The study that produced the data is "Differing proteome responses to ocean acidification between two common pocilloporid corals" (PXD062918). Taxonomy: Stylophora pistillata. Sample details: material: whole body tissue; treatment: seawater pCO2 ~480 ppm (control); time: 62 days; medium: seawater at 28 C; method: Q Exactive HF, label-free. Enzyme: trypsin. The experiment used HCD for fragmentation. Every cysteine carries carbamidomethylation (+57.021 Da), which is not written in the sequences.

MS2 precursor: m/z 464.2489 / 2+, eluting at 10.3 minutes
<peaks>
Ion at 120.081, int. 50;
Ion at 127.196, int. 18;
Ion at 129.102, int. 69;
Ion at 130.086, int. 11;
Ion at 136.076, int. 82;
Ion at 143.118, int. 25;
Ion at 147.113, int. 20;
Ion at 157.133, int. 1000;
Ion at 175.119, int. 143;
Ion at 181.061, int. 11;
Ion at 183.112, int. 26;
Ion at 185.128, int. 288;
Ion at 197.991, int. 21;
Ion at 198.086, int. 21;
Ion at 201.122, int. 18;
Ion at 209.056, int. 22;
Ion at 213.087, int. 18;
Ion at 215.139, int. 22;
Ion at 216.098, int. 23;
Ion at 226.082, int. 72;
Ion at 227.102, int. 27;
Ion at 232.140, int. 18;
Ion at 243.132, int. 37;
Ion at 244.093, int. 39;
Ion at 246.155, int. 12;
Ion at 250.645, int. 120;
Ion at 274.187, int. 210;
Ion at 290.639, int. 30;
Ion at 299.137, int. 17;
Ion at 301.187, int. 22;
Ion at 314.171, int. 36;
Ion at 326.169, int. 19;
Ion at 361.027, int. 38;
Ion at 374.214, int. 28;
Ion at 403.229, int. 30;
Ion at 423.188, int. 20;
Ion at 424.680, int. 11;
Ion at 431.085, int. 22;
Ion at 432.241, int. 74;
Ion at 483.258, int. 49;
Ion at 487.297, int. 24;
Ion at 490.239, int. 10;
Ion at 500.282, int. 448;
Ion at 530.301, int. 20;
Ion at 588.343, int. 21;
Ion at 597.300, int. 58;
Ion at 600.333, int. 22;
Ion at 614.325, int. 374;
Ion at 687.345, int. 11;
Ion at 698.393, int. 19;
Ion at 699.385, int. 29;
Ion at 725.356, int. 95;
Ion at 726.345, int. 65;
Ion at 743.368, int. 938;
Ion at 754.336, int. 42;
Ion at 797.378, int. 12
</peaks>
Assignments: 175.119 y1, 274.187 y2, 403.229 y3, 500.282 y4, 250.645 y4^2, 614.325 y5, 743.368 y6, 185.128 b2, 314.171 b3, 483.258 y4-17, 597.300 y5-17, 725.356 y6-18, 726.345 y6-17, 157.133 a2, 215.139 internal-IE-28, 216.098 internal-EN-28, 226.082 internal-EN-18, 227.102 internal-PE, 243.132 internal-IE, 244.093 internal-EN, 326.169 internal-PEV
Assignment: AIENPEVR
Estimated confidence: 0.99
Modifications: none | Calculated mass: 926.4821 Da | Precursor mass error: +1.2 ppm | Matched intensity: 82% | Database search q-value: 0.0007 | Protein match: Serine/threonine-protein kinase Sgk3 (Sgk3, A0A2B4RZ70) | Taxon: Stylophora pistillata | Precursor neutral mass: 926.483 Da | Order not fixed by the main ion series: A1-I2